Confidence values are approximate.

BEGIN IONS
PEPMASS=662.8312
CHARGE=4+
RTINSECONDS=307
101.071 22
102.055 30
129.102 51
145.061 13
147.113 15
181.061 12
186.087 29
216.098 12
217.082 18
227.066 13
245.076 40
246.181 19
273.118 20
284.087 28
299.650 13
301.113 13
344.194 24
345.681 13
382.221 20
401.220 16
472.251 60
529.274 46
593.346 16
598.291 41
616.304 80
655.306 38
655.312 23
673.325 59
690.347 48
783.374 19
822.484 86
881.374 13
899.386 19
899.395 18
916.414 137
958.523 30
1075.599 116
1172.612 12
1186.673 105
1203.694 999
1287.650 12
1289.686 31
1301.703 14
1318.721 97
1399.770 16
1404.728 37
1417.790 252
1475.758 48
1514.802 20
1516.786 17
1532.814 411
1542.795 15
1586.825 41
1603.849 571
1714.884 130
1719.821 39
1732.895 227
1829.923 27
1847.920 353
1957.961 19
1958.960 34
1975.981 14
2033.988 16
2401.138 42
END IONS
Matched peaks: y1 +K = 147.113; y2 +V = 246.181; y7 = 822.484; y10 +PQR = 1203.694; y11 +D = 1318.721; y12 +V = 1417.790; y13 +D = 1532.814; y14 +A = 1603.849; y15 +E = 1732.895; y16 +D = 1847.920; y17 +Q = 1975.981; b3 +KSQ = 344.194; b5 +GA = 472.251; b6 +G = 529.274; b7 +S = 616.304; b8 +G = 673.325; b10 +QD = 916.414; y1-18 = 129.102; y10-17 = 1186.673; y10-18(2+) = 593.346; y11-17 = 1301.703; y12-18 = 1399.770; y13-18 = 1514.802; y14-17 = 1586.825; y15-18 = 1714.884; y16-18 = 1829.923; y17-18 = 1957.961; y17-17 = 1958.960; b7-18 = 598.291; b7-18(2+) = 299.650; b8-18 = 655.312; b9-18 = 783.374; b10-17 = 899.386; int(GS) = 145.061; int(QG) = 186.087; int(SQ) = 216.098; int(DE-28) = 217.082; int(DE-18) = 227.066; int(DE) = 245.076; int(SQG) = 273.118; int(GQD) = 301.113; int(PQR) = 382.221; immonium Q = 101.071; immonium E = 102.055
Sequences that fit:
#1 KSQGAGSGQDEADVDPQRPPRPEVK | 99%
Mods: none | Molecular formula: C109H178N36O41 | Bonds covered: 15 of 24 | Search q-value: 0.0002

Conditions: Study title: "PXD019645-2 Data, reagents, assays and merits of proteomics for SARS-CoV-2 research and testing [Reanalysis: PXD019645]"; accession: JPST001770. The sample was digested using trypsin. Instrument of acquisition: Orbitrap Fusion Lumos.